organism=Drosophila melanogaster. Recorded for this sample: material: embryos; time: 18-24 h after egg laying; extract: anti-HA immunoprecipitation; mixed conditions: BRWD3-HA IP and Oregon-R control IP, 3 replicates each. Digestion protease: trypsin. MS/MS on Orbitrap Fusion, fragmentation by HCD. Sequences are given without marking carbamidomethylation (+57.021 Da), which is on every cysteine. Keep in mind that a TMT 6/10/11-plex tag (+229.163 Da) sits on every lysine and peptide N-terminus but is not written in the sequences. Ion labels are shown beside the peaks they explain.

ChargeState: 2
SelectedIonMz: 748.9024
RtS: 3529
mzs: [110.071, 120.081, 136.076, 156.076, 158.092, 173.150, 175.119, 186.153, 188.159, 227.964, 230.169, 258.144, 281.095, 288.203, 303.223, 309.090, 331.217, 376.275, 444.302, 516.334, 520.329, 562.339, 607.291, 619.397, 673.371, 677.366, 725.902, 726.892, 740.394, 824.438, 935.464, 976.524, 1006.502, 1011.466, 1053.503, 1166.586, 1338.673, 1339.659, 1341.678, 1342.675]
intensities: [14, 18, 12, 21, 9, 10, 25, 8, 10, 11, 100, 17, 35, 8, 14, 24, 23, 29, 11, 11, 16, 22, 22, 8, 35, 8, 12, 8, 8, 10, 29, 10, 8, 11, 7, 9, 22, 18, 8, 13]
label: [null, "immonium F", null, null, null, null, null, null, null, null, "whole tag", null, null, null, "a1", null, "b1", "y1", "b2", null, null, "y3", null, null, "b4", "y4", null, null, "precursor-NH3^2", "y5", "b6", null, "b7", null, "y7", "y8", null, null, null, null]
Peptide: TLNDFDAS[Formyl]K
Reliability: 90%
Calculated monoisotopic mass: 1495.7924 Da
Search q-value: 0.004
Order taken from the database: N3-D4